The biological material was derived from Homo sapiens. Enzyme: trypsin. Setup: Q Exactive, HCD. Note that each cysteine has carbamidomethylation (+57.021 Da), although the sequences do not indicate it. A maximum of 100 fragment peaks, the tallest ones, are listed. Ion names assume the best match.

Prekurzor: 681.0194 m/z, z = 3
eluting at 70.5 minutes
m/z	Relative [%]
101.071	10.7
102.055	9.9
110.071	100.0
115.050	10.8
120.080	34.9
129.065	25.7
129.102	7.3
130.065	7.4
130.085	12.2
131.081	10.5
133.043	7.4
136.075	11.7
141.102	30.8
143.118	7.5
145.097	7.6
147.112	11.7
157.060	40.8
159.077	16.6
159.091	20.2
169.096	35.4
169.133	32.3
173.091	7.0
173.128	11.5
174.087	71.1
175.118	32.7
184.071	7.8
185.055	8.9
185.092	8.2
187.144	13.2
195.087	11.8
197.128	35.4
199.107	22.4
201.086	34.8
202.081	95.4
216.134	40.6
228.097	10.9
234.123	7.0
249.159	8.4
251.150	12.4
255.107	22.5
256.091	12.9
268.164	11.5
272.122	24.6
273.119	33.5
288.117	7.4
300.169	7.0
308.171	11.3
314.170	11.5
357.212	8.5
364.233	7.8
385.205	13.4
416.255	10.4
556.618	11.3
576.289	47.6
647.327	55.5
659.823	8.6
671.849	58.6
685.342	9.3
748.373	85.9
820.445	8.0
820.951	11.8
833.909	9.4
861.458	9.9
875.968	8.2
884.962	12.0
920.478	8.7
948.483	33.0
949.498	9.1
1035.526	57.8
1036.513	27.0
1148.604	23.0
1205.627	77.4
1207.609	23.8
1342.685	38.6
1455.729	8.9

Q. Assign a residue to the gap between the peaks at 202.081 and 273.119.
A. Observed 71.038, residue mass 71.037, matched to alanine (A).

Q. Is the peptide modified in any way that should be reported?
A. Modifications to report: none.

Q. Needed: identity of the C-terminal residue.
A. Arginine, written R.

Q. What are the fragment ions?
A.
imm. H 110.071
b2 202.081
y6 748.373
y11 1205.627
a2 174.087
y12²⁺ 671.849
y9 1035.526
y5 647.327
y4 576.289
y12 1342.685
int(AE) 201.086
b3 273.119
y8 948.483
y1 175.118
int(AEA) 272.122
y10 1148.604
b3-H2O 255.107
int(SA) 159.077
int(AEAI) 385.205
b3-NH3 256.091
int(IH) 251.150
y16²⁺ 884.962
y15²⁺ isotope 820.951
int(HG) 195.087
int(EAI) 314.170
int(IHG) 308.171
imm. Q 101.071
int(SA-CO) 131.081
y3 416.255
y7 861.458
imm. E 102.055
b2-NH3 185.055
y17²⁺ 920.478
y16-H2O²⁺ 875.968
y15²⁺ 820.445
b2-H2O 184.071
int(IIH) 364.233
int(TA-CO) 145.097
imm. C(cam) 133.043
int(SAE) 288.117
int(TA) 173.091

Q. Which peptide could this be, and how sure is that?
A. NSAEAIIHGLSSLTACQLR
Reliability: very high
Other contenders: none in contention

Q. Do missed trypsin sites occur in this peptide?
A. Zero.

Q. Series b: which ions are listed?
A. b2 and b3.

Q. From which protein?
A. Telomeric repeat-binding factor 1 (TERF1, P54274), residues 103 to 121.